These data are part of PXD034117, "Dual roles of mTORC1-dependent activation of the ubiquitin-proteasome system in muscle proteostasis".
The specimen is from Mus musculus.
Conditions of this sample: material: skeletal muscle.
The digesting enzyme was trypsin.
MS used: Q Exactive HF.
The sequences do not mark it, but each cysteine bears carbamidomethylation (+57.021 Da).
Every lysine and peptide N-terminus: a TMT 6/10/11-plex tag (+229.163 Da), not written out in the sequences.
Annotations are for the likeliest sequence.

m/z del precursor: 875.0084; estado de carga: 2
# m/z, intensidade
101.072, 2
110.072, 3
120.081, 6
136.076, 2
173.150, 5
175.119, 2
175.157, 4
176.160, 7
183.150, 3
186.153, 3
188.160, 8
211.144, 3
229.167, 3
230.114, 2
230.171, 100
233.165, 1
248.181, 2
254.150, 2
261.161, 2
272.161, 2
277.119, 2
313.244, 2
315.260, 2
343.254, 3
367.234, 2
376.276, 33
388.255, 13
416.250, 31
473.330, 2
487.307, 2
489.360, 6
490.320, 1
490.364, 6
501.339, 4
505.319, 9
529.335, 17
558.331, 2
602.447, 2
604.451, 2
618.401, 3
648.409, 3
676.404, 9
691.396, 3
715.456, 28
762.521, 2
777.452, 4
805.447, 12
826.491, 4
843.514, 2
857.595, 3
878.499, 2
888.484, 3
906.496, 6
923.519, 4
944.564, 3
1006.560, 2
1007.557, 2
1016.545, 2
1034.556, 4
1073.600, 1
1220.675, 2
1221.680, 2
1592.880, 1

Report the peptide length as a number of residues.
The peptide has 10 residues.

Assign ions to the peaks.
376.276  y1
505.319  y2
618.401  y3
715.456  y4
843.514  y5
944.564  y6
1073.600  y7
1220.675  y8
416.250  b1
529.335  b2
676.404  b3
805.447  b4
906.496  b5
1034.556  b6
487.307  y2-H2O
826.491  y5-NH3
888.484  b5-H2O
1016.545  b6-H2O
388.255  a1
501.339  a2
648.409  a3
777.452  a4
878.499  a5
1006.560  a6
183.150  PL-CO internal
211.144  PL internal
230.114  TQ internal
233.165  LF-CO internal
261.161  LF internal
277.119  FE internal
101.072  immonium Q
120.081  immonium F
230.171  tag ion
1007.557  a6 isotope
1221.680  y8 isotope

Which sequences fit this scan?
WLFETQPLEK (very high)

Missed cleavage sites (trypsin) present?
Count: 0.